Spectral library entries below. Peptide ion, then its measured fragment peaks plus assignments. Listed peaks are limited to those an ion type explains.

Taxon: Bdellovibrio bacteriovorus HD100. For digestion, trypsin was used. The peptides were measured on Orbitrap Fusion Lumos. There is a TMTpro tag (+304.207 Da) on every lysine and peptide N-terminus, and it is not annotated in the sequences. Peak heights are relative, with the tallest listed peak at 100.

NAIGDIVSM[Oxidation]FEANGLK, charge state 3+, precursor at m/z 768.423
286.140 3 int. IGD
305.213 5 tag ion
419.258 10 b1+
451.319 35 y1+
462.299 4 a2+
468.278 5 y6++
490.293 29 b2+
564.403 12 y2+
575.385 3 a3+
603.377 17 b3+
621.424 62 y3+
660.399 7 b4+
775.425 100 b5+
860.517 3 a6+
888.509 46 b6+
987.576 30 b7+
1074.605 8 b8+
Assignment confidence: 99%